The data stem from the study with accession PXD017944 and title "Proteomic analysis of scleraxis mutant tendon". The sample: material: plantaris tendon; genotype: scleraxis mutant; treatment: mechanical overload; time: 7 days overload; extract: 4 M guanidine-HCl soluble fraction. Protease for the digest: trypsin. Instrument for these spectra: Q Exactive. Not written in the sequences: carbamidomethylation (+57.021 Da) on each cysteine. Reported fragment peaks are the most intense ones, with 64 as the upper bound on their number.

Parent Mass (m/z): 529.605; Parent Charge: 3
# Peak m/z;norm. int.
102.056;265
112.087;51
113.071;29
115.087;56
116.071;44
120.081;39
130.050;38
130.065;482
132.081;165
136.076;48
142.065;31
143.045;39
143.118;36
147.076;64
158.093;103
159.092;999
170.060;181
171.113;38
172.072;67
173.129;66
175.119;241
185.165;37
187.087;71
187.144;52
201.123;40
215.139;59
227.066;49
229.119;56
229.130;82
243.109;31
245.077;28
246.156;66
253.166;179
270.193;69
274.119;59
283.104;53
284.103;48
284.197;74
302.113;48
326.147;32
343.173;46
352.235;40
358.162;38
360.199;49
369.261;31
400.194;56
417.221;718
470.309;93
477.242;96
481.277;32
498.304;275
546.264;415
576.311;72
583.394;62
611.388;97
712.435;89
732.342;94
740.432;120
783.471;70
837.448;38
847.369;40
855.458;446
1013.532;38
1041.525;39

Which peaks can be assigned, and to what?
y1 +R 175.12 | y2 +A 246.16 | y3 +N 360.20 | y4 +G 417.22 | y5 +E 546.26 | y6 +W 732.34 | y7 +D 847.37 | b2 +LR 270.19 | b3 +V 369.26 | b4 +E 498.30 | b5 +L 611.39 | b6 +E 740.43 | b7 +D 855.46 | y1-NH3 158.09 | y2-NH3 229.13 | y3-NH3 343.17 | y4-NH3 400.19 | y6-NH3++ 358.16 | b2-NH3 253.17 | b3-NH3 352.24 | b4-NH3 481.28 | b7-H2O 837.45 | a4 470.31 | a5 583.39 | a6 712.44 | internal-GN 172.07 | internal-VE-CO 201.12 | internal-ED-H2O 227.07 | internal-VE 229.12 | internal-GNA 243.11 | internal-ED 245.08 | internal-DW-CO 274.12 | internal-DW 302.11 | immonium E 102.06 | immonium R-NH3 112.09 | immonium W 159.09

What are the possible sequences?
LRVELEDWEGNAR (firm, 99%)

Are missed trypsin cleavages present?
1, located after R2.

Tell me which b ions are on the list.
b2, b3, b4, b5, b6 and b7.

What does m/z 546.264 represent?
m/z: 546.264 | Ion: y5 | Description: the last 5 residues (EGNAR), charge 1+